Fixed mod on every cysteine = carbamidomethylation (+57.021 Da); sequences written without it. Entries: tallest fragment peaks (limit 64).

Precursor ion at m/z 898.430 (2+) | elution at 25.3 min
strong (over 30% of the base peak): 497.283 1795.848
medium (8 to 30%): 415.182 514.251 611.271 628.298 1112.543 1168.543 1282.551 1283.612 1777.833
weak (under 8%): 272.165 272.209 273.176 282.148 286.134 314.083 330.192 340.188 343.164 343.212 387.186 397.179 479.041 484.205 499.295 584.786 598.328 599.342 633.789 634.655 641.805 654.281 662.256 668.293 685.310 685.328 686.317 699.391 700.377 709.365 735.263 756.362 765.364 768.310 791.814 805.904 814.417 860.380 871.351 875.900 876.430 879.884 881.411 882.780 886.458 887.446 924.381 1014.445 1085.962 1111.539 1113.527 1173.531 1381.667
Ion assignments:
343.212 → y3 +APR
497.283 → y5 +PG
598.328 → y6 +T
699.391 → y7 +T
814.417 → y8 +D
1111.539 → y11 +PEA
1168.543 → y12 +G
584.786 → y12++
641.805 → y13++ +N
1381.667 → y14 +V
286.134 → b3 +ADV
415.182 → b4 +E
514.251 → b5 +V
628.298 → b6 +N
685.310 → b7 +G
397.179 → b4-H2O
611.271 → b6-NH3
668.293 → b7-NH3
1282.551 → b13-NH3
387.186 → a4
1795.848 → precursor
343.164 → internal EVN
Proposed peptide: ADVEVNGPEADTTPGAPR
Reliability: 99%
Competing matches: -
Modified residues: none
Molecular formula: C74H118N22O30
Calculated monoisotopic mass: 1794.8384 Da
Protein match: Localization factor PodJL (podJ, B8GXA0)
Protein positions: 683-700
Precursor neutral mass: 1794.845 Da
Order not fixed by the main ion series: A1-V3, P8-A10, P14-G15, A16-R18

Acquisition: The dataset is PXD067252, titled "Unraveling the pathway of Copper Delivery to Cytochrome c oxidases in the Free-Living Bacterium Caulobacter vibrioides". The sample was taken from Caulobacter vibrioides NA1000. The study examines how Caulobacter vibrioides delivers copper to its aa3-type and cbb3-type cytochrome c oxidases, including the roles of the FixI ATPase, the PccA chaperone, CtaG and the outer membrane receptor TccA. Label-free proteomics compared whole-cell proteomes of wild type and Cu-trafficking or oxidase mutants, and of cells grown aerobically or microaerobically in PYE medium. Recorded for this sample: strain: NA1000; material: whole cells. Cleavage enzyme: trypsin. Recorded on timsTOF Pro.